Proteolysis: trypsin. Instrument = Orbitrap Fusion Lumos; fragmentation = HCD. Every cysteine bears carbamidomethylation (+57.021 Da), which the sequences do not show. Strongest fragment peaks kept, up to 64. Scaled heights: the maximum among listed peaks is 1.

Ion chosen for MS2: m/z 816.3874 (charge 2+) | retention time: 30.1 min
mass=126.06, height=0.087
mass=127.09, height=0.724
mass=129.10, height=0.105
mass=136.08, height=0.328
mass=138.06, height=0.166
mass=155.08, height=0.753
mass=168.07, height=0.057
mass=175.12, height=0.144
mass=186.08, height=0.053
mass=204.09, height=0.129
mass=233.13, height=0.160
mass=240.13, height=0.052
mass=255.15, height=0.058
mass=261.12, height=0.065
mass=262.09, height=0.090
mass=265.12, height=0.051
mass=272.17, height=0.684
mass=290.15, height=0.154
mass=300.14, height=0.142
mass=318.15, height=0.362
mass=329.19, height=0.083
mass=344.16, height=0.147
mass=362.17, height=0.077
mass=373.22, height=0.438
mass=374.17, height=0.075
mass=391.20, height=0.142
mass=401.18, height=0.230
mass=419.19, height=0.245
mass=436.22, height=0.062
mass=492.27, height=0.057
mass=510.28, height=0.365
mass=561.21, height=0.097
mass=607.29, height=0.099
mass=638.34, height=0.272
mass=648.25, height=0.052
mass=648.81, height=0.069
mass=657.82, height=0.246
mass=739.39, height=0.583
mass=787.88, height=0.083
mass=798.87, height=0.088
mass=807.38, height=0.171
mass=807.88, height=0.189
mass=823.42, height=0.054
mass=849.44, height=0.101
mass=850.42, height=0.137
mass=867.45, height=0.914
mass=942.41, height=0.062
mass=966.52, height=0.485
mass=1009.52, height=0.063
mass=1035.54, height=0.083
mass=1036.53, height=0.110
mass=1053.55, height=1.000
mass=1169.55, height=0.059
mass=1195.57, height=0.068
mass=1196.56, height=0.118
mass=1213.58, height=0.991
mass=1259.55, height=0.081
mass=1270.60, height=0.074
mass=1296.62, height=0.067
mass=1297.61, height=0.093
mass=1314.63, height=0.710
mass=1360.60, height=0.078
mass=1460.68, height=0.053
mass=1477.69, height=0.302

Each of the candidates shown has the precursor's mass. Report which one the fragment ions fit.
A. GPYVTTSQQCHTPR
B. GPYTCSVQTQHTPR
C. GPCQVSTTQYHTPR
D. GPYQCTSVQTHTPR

GPYTCSVQTQHTPR, option B. A count of matched b and y ions gives 12 for A, 20 for B, 9 for C and 13 for D.

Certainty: very high
Marked peaks: 127.09 a2, 136.08 imm(Y), 155.08 b2, 175.12 y1, 233.13 int. PY-CO, 255.15 y2-NH3, 261.12 int. PY, 262.09 int. TC, 265.12 int. YT, 272.17 y2, 290.15 a3, 300.14 b3-H2O, 318.15 b3, 344.16 int. PYT-H2O, 362.17 int. PYT, 373.22 y3, 391.20 a4, 401.18 b4-H2O, 419.19 b4, 492.27 y4-H2O, 510.28 y4, 561.21 b5-H2O, 607.29 y10²⁺, 638.34 y5, 648.25 b6-H2O, 648.81 y11-H2O²⁺, 657.82 y11²⁺, 739.39 y6, 787.88 y13²⁺, 807.38 prec-H2O²⁺, 807.88 prec-NH3²⁺, 849.44 y7-H2O, 850.42 y7-NH3, 867.45 y7, 966.52 y8, 1035.54 y9-H2O, 1036.53 y9-NH3, 1053.55 y9, 1195.57 y10-H2O, 1196.56 y10-NH3, 1213.58 y10, 1259.55 b11, 1296.62 y11-H2O, 1297.61 y11-NH3, 1314.63 y11, 1360.60 b12, 1477.69 y12